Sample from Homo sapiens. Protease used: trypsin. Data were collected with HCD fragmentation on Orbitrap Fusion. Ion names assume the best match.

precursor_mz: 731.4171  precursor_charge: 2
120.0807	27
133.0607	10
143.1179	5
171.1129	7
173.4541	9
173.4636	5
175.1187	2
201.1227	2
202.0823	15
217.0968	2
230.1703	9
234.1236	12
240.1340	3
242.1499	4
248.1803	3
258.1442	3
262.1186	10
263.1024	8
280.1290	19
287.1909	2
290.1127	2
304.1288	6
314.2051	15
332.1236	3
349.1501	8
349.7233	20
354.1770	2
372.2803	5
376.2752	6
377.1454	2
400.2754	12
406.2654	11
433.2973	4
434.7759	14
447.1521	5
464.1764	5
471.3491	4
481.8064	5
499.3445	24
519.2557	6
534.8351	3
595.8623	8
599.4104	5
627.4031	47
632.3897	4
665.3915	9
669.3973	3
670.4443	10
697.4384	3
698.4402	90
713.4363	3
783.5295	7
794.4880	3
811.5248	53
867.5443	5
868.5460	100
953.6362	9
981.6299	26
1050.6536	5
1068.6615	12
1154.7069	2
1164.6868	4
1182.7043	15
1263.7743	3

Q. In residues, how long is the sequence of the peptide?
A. Residue count: 12.

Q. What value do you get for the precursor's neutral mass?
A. By the relation M = (m/z − 1.00728) × 2, M is 1460.820 Da.

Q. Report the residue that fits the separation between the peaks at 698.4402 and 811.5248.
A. Spacing 113.0846 -> leucine or isoleucine (L/I), residue mass 113.0841.

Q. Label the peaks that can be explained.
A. 120.0807 [imm. F]; 133.0607 [y1]; 143.1179 [int LG-CO]; 171.1129 [int LG]; 201.1227 [int LS]; 202.0823 [int SN]; 230.1703 [cleaved tag]; 240.1340 [int GLS-H2O]; 242.1499 [int ALG]; 258.1442 [int GLS]; 262.1186 [y2-H2O]; 263.1024 [y2-NH3]; 280.1290 [y2]; 287.1909 [b1]; 349.1501 [int SNF]; 372.2803 [a2]; 377.1454 [y3-NH3]; 400.2754 [b2]; 464.1764 [y4-NH3]; 471.3491 [a3]; 499.3445 [b3]; 599.4104 [a4]; 627.4031 [b4]; 670.4443 [a5]; 698.4402 [b5]; 783.5295 [a6]; 811.5248 [b6]; 868.5460 [b7]; 953.6362 [a8]; 981.6299 [b8]; 1050.6536 [b9-H2O]; 1068.6615 [b9]; 1154.7069 [a10]; 1164.6868 [b10-H2O]; 1182.7043 [b10]

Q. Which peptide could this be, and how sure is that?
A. [TMT6plex]-GLVQALGLSNFN
Estimated confidence: 99%

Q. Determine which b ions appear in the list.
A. b1, b2, b3, b4, b5, b6, b7, b8, b9 and b10.

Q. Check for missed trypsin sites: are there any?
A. Missed cleavages: none.

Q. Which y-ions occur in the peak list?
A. y1 and y2.

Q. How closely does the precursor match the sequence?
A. A theoretical m/z of 731.4168 puts the error at +0.4 ppm.